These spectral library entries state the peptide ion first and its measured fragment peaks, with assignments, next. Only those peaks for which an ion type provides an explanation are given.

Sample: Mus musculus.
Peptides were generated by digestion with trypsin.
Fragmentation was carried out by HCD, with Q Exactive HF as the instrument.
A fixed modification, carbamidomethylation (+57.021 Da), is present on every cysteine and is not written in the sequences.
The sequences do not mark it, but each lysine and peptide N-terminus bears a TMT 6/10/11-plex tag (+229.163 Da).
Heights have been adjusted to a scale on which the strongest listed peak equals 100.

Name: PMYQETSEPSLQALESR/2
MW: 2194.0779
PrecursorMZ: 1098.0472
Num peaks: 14
175.119 27 y1
230.170 100 tag ion
262.151 26 y2
426.235 10 int(PSLQ)
430.269 13 a2
458.264 13 b2
575.315 8 y5
593.332 13 a3
621.326 13 b3
749.387 8 b4
878.429 7 b5
1000.541 42 y9
1195.550 12 b8
1216.617 8 y11
Conf.: 99%

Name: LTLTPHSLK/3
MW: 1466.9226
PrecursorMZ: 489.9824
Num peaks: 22
207.124 19 int(PH-CO)
225.098 8 int(HS)
230.170 100 tag ion
235.119 37 int(PH)
315.259 13 a1
343.254 22 b1
348.224 3 y4-H2O++
357.229 3 y4++
376.276 38 y1
416.307 3 a2
426.292 7 b2-H2O
444.302 51 b2
529.392 13 a3
539.376 8 b3-H2O
557.386 53 b3
576.393 62 y3
630.439 10 a4
640.424 28 b4-H2O
658.435 37 b4
695.441 3 y4-H2O
713.451 10 y4
810.501 2 y5
Conf.: 99%

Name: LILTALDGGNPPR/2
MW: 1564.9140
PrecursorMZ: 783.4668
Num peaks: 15
175.119 8 y1
230.170 100 tag ion
255.145 20 y2-NH3
315.259 38 a1
343.254 72 b1
352.198 51 y3-NH3
369.225 27 y3
456.337 25 b2
466.241 6 y4-NH3
569.422 16 b3
597.310 65 y6
670.469 5 b4
741.507 14 b5
1110.591 5 y11
1223.676 11 y12
Conf.: 99%

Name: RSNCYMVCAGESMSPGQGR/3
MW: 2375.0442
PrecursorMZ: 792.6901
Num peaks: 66
133.043 46 immonium C(cam)
136.076 59 immonium Y
155.081 6 int(PG)
157.097 7 int(SP-CO)
158.093 18 y1-NH3
175.119 41 y1
185.092 5 int(SP)
186.088 9 int(GQ)
187.071 10 int(GE)
191.085 8 int(SM-CO)
204.080 28 int(CA-CO)
215.114 10 y2-NH3
219.080 10 int(SM)
230.170 19 tag ion
232.075 18 int(CA)
232.141 15 y2
256.093 5 int(GES-H2O)
257.640 8 y5++
260.106 6 int(VC)
274.103 10 int(GES)
283.140 42 int(PGQ)
289.097 20 int(CAG)
294.177 8 b3++
340.162 17 int(PGQG)
343.173 6 y3-NH3
360.195 46 y3
365.679 5 b4-NH3++
370.172 7 int(SPGQ)
374.192 27 b4++
386.272 6 b1
400.194 7 y4-NH3
417.221 20 y4
455.724 60 b5++
497.247 50 y5-NH3
514.273 100 y5
521.244 51 b6++
570.320 14 b3-NH3
570.779 18 b7++
583.294 5 y6-H2O
584.279 14 y6-NH3
587.346 7 b3
601.306 47 y6
650.794 15 b8++
714.823 13 b10++
719.381 8 a4
730.351 35 b4-NH3
732.346 34 y7
747.378 13 b4
779.343 9 b11++
801.365 5 y8-H2O
813.854 5 b12-H2O++
819.378 72 y8
882.447 41 a5
893.415 28 b5-NH3
910.441 33 b5
948.421 13 y9
1005.442 54 y10
1013.487 38 a6
1024.457 21 b6-NH3
1041.482 38 b6
1076.479 40 y11
1112.555 35 a7
1123.523 5 b7-NH3
1140.551 17 b7
1236.510 40 y12
1335.577 15 y13
Conf.: 99%